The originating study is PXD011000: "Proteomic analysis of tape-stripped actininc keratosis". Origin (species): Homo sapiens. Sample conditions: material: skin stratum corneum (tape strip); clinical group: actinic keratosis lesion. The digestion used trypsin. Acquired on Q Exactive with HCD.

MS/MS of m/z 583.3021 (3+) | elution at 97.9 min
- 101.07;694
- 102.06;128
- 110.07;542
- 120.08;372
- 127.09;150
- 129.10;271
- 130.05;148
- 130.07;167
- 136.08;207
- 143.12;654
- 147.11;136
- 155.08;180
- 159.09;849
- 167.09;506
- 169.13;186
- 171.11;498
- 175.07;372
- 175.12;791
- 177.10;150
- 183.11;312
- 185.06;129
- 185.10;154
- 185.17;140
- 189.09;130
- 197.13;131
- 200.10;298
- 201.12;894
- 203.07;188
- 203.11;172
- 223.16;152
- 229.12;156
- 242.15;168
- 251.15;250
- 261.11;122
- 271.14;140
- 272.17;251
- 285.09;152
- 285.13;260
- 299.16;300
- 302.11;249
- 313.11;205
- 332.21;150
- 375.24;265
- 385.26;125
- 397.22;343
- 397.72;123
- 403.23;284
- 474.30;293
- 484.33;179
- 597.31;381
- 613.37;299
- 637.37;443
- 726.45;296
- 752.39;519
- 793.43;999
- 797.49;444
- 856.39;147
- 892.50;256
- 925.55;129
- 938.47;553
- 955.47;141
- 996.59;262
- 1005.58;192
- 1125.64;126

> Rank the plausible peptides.
#1 DSQQFHLVPVH(cam)LDR (confidence 90%)

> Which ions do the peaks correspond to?
immonium Q = 101.07, immonium H = 110.07, immonium F = 120.08, a2 = 175.07, y1 = 175.12, b2-H2O = 185.06, b2 = 203.07, y4²⁺ = 299.16, b3-H2O = 313.11, y6²⁺ = 397.22, y3 = 403.23, y4 = 597.31, y6 = 793.43, b7 = 856.39, y7 = 892.50, b8 = 955.47, y8 = 1005.58

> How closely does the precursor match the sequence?
The theoretical m/z is 583.3007, which gives an error of +2.5 ppm.

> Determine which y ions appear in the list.
y1, y3, y4, y6, y7 and y8.

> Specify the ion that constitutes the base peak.
The peak at m/z 793.43 comes from y6, that is, the last 6 residues (PVHLDR), charge 1+.